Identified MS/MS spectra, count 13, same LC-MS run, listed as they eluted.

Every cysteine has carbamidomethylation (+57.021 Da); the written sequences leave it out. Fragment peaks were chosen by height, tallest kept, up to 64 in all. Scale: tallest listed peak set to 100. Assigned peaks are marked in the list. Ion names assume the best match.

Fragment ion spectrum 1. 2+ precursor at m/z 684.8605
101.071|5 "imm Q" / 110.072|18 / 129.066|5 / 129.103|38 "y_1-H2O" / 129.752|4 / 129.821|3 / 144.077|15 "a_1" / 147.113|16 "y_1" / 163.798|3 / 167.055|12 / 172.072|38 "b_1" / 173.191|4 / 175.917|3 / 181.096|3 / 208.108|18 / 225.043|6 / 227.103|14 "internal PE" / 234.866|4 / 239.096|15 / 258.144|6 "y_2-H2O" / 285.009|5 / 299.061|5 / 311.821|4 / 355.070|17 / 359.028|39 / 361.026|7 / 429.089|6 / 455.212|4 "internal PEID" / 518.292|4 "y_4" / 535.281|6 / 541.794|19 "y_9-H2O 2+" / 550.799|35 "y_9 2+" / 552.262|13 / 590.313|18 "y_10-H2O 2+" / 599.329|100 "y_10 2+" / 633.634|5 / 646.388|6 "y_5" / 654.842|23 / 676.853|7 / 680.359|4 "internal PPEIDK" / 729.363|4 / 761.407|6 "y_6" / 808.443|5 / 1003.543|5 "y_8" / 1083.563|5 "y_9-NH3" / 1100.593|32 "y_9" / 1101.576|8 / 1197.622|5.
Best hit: [+43.0058]-QPPEIDKKNEK (99%)
Modified residues: carbamylation on the N-terminus
Theoretical neutral mass: 1367.7045 Da
Error: +1.4 ppm
Backbone bonds with an ion: 7 of 10
Taxon: Homo sapiens

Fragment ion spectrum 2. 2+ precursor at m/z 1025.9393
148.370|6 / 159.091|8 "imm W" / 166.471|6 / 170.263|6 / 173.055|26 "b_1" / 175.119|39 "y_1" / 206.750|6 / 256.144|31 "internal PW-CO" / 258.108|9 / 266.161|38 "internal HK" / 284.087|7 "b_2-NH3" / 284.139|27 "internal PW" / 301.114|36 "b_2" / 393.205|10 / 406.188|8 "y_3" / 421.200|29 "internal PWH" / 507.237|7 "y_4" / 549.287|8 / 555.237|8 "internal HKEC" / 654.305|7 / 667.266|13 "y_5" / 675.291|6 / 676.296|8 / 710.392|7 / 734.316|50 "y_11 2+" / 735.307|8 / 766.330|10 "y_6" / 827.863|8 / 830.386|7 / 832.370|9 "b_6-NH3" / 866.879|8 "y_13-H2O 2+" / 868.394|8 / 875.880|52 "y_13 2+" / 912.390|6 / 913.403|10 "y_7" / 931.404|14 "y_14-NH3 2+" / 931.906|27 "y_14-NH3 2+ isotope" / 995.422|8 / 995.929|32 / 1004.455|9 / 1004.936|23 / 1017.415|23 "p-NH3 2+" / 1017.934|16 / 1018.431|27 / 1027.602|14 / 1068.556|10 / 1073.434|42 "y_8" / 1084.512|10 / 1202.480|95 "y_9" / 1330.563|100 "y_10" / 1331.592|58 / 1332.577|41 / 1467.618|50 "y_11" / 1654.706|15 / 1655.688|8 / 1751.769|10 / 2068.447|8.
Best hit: [+43.0058]-EQPWHKECFVCTACR (99%)
Modified residues: carbamylation on the N-terminus
Theoretical neutral mass: 2049.8608 Da
Error: +1.6 ppm
Backbone bonds with an ion: 12 of 14
Taxon: Homo sapiens

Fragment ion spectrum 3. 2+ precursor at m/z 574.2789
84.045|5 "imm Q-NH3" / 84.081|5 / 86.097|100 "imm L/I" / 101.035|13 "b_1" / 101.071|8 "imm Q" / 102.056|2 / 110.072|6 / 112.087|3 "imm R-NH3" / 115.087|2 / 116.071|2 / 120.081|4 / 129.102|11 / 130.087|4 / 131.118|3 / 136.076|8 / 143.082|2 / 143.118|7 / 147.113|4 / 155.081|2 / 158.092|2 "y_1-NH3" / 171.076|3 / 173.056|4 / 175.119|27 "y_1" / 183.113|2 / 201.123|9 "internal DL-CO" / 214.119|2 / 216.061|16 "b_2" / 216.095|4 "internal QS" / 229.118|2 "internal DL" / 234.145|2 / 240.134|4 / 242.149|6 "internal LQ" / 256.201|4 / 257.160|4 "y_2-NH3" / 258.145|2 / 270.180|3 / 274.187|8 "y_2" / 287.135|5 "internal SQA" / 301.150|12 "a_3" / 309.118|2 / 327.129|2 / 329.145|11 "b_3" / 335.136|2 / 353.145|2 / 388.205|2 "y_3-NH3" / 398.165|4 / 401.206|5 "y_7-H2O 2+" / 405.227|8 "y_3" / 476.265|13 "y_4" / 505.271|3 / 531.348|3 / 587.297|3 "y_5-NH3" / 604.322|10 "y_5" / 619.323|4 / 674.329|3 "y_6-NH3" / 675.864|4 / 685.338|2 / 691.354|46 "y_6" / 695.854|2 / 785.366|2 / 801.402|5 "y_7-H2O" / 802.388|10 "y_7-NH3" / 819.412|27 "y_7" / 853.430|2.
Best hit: [+43.0058]-GDLQSQAMVR (99%)
Modified residues: carbamylation on the N-terminus
Theoretical neutral mass: 1146.5452 Da
Error: -1.7 ppm
Backbone bonds with an ion: 9 of 9
Taxon: Homo sapiens

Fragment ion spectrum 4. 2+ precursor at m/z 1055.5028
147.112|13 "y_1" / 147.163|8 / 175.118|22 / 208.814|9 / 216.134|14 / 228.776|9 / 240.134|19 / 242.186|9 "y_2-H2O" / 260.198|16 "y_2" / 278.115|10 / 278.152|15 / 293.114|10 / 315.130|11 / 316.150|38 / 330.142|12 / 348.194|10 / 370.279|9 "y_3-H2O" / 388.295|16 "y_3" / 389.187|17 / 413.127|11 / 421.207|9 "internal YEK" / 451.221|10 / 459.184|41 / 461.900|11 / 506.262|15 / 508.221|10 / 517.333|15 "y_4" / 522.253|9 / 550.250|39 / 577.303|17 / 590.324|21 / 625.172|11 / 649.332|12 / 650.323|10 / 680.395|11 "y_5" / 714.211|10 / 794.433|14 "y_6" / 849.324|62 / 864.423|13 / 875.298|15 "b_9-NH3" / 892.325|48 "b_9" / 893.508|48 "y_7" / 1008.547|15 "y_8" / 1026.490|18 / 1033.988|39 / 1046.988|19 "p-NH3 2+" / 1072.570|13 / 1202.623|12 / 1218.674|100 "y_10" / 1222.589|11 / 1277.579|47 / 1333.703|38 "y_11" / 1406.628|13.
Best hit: [+43.0058]-GGSDDSSKDPIDVNYEKLK (99%)
Modified residues: carbamylation on the N-terminus
Theoretical neutral mass: 2108.9862 Da
Error: +2.3 ppm
Backbone bonds with an ion: 10 of 18
Taxon: Homo sapiens

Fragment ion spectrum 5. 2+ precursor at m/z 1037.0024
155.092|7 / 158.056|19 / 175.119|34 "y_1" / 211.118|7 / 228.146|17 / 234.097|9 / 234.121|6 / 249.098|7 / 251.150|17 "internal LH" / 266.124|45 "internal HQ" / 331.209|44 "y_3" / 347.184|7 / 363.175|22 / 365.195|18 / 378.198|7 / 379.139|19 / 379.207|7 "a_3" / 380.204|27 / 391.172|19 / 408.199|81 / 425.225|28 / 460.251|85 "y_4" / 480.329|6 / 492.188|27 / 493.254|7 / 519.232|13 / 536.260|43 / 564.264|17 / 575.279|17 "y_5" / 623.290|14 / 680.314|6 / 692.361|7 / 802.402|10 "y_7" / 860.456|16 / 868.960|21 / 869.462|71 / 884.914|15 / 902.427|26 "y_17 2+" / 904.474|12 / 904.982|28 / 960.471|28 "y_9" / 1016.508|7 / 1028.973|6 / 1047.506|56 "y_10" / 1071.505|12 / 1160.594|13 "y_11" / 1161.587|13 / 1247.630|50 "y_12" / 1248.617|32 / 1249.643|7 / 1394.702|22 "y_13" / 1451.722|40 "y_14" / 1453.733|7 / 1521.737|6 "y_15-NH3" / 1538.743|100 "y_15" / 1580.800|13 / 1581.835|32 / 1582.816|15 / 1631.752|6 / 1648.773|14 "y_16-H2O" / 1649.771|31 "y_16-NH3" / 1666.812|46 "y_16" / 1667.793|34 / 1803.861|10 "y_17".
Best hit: [+42.0106]-NLHQSGFSLSGTQVDEGVR (99%)
Modified residues: acetylation on the N-terminus
Theoretical neutral mass: 2071.9923 Da
Error: -1.0 ppm
Backbone bonds with an ion: 14 of 18
Taxon: Homo sapiens

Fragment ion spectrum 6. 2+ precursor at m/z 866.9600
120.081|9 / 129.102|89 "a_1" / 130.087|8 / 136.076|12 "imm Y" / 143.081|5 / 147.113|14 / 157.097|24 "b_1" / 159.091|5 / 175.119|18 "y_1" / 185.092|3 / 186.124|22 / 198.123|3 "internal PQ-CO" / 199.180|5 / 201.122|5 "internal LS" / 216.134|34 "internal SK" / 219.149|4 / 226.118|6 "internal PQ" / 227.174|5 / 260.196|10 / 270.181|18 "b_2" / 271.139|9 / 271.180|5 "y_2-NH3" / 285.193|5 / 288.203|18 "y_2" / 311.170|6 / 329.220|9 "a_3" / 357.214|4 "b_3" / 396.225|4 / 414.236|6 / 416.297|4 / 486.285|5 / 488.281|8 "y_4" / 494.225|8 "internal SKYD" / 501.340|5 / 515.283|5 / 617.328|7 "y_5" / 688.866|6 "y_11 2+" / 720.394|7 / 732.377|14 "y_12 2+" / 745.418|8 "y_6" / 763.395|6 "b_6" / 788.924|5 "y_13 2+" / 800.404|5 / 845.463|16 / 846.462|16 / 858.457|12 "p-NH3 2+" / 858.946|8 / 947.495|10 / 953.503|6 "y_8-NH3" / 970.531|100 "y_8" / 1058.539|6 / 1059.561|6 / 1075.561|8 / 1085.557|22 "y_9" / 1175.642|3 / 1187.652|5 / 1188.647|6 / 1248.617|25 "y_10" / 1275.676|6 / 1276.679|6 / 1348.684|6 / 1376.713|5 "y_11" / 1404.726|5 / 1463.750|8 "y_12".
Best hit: [+43.0058]-LLSKYDPQKEAELR (90%)
Modified residues: carbamylation on the N-terminus
Theoretical neutral mass: 1731.9155 Da
Error: -5.8 ppm
Backbone bonds with an ion: 11 of 13
Taxon: Homo sapiens

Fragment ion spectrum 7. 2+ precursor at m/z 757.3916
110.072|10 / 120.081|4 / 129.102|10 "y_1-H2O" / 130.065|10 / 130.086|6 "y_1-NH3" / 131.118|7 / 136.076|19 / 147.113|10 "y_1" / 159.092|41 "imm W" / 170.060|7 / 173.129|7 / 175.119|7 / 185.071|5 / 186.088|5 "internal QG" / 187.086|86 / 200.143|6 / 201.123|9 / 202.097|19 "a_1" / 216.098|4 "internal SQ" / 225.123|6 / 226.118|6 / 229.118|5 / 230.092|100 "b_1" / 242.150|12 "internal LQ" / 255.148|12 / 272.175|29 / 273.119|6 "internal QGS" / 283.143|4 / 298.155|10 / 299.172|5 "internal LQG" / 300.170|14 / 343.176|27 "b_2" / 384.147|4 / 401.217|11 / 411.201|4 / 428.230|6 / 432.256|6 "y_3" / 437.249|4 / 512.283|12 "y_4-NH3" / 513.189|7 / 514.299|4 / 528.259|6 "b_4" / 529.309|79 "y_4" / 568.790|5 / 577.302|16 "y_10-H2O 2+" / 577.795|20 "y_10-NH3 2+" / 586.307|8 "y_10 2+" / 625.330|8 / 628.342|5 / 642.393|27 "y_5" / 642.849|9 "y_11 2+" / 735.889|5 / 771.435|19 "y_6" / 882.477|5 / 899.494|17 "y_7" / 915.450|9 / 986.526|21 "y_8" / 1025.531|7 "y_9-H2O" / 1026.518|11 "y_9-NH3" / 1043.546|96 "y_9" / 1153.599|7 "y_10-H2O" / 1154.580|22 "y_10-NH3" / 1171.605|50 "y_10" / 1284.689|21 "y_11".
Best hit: [+43.0058]-WLQGSQELPREK (99%)
Modified residues: carbamylation on the N-terminus
Theoretical neutral mass: 1512.7685 Da
Error: +0.1 ppm
Backbone bonds with an ion: 10 of 11

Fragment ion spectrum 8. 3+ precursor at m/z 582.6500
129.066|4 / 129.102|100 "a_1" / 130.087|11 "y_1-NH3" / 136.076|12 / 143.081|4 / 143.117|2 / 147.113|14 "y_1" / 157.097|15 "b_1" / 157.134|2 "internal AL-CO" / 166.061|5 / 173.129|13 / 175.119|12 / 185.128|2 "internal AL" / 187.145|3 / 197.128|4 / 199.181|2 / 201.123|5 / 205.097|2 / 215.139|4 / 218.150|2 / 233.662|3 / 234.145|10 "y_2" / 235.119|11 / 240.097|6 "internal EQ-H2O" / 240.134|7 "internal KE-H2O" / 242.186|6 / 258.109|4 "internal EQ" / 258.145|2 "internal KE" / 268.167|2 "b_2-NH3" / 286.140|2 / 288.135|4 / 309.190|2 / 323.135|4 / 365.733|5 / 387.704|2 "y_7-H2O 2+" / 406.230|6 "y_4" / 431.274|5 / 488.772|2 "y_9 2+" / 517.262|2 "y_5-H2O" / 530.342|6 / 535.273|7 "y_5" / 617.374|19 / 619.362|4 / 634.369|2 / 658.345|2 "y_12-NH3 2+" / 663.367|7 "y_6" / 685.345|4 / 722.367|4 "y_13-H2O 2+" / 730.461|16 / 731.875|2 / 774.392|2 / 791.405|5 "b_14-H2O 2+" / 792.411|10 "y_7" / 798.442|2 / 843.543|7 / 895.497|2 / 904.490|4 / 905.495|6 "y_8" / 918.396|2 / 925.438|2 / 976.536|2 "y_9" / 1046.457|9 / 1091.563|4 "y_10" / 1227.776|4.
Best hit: [+43.0058]-LKEQLDALEKETASK (99%)
Modified residues: carbamylation on the N-terminus
Theoretical neutral mass: 1744.9207 Da
Error: +4.3 ppm
Backbone bonds with an ion: 10 of 14
Taxon: Homo sapiens

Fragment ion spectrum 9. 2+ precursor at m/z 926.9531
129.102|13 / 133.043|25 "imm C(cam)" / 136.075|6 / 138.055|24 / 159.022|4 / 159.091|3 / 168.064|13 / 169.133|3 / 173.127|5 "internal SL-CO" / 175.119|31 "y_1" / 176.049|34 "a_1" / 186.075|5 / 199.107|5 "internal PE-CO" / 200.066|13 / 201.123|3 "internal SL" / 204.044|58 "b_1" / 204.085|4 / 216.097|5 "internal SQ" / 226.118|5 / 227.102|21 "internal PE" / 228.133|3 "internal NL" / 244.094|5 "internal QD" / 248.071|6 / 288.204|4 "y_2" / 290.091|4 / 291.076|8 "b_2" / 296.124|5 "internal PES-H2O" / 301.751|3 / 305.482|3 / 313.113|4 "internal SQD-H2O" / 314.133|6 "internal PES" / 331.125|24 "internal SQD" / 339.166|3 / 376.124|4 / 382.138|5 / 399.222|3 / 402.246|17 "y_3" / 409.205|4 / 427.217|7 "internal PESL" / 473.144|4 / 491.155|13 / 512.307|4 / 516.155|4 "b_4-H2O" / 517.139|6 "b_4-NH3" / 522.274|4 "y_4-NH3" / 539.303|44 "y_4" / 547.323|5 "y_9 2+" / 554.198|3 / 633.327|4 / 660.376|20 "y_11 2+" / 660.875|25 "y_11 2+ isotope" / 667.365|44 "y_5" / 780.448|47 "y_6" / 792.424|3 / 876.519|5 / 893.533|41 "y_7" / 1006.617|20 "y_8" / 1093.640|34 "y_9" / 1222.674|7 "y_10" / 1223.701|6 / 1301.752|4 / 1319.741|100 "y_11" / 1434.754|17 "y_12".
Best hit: [+43.0058]-CSQDPESLLLQHNLR (99%)
Modified residues: carbamylation on the N-terminus
Theoretical neutral mass: 1851.8897 Da
Error: +1.0 ppm
Backbone bonds with an ion: 14 of 14
Taxon: Homo sapiens

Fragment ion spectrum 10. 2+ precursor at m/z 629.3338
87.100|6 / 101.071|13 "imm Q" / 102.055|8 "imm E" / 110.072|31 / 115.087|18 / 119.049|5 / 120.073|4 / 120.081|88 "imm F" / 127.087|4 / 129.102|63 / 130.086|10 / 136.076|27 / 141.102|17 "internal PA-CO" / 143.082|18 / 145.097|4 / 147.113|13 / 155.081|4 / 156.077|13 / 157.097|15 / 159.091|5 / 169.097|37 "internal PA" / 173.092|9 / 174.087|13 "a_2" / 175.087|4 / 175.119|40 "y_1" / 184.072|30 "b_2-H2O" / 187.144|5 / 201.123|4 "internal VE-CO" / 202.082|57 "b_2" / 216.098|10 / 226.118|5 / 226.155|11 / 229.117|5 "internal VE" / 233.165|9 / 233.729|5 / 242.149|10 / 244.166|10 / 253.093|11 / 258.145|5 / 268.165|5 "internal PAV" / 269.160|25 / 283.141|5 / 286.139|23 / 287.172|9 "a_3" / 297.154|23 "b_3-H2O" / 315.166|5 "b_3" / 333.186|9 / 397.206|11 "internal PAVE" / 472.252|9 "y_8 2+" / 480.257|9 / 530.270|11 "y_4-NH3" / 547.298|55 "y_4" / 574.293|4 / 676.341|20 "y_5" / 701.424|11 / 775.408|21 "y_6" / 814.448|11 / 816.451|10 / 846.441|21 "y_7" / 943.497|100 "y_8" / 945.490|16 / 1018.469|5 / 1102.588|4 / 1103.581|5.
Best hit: [+43.0058]-GTLPAVEPFQR (99%)
Modified residues: carbamylation on the N-terminus
Theoretical neutral mass: 1256.6513 Da
Error: +1.4 ppm
Backbone bonds with an ion: 7 of 10
Taxon: Homo sapiens

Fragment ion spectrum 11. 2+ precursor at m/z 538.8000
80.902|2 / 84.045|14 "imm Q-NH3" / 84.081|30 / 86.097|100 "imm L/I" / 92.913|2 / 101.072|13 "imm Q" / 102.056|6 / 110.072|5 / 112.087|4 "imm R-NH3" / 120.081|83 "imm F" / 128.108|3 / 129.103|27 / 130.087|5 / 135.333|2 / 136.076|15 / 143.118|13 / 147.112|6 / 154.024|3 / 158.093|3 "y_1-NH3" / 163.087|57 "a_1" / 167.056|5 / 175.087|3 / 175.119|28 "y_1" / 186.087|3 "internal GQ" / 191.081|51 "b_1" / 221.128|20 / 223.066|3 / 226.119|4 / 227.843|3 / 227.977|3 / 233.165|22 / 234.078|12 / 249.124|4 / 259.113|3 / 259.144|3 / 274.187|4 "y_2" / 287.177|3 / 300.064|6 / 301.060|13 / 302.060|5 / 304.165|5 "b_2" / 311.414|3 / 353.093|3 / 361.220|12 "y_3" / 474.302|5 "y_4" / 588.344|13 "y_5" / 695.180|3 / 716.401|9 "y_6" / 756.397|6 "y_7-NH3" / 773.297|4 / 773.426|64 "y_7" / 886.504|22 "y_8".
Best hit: [+43.0058]-FLGQNLSVR (90%)
Modified residues: carbamylation on the N-terminus
Theoretical neutral mass: 1075.5774 Da
Error: +7.4 ppm
Backbone bonds with an ion: 8 of 8
Taxon: Homo sapiens

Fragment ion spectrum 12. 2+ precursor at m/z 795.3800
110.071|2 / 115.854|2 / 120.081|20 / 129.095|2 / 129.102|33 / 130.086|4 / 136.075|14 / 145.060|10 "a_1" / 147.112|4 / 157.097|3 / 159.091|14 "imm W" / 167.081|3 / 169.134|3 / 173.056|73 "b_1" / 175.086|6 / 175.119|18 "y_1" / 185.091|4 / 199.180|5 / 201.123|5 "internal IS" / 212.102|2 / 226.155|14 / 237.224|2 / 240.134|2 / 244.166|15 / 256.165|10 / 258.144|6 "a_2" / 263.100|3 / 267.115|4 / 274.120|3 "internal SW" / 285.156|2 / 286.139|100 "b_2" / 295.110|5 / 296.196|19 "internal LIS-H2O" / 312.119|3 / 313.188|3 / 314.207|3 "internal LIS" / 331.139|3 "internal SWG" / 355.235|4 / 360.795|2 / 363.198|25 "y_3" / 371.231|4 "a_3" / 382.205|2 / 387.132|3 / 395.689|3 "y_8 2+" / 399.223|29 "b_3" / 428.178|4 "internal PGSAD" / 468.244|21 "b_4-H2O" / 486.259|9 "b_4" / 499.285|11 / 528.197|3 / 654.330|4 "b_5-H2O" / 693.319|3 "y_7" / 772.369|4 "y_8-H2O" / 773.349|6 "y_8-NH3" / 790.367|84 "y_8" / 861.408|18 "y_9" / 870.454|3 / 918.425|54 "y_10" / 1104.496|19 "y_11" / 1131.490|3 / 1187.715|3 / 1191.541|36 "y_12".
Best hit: [+43.0058]-ELISWGAPGSADSTR (99%)
Modified residues: carbamylation on the N-terminus
Theoretical neutral mass: 1588.7481 Da
Error: -1.7 ppm
Backbone bonds with an ion: 10 of 14
Taxon: Homo sapiens

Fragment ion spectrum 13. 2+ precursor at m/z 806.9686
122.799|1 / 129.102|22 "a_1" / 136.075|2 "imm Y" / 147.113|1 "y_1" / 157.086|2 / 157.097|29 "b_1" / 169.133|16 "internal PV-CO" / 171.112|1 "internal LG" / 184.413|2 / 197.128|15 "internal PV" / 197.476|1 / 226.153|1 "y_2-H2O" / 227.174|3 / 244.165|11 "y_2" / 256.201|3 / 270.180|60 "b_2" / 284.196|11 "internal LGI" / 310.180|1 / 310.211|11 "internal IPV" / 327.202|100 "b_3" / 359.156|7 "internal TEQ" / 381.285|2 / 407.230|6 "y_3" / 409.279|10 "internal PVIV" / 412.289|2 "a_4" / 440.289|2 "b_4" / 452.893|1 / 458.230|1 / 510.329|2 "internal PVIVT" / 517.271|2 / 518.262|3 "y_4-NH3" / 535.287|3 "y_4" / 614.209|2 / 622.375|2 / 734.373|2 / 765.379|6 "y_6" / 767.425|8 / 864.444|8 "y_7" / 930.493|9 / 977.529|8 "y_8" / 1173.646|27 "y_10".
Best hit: [+43.0058]-ILGIPVIVTEQYPK (99%)
Modified residues: carbamylation on the N-terminus
Theoretical neutral mass: 1611.9236 Da
Error: -0.6 ppm
Backbone bonds with an ion: 11 of 13
Taxon: Homo sapiens

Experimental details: The sample was obtained from Homo sapiens. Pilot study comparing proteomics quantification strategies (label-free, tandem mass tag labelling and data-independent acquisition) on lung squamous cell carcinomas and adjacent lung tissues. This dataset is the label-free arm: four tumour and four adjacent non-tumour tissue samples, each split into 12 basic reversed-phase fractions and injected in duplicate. The protease here was trypsin. MS/MS fragmentation: HCD.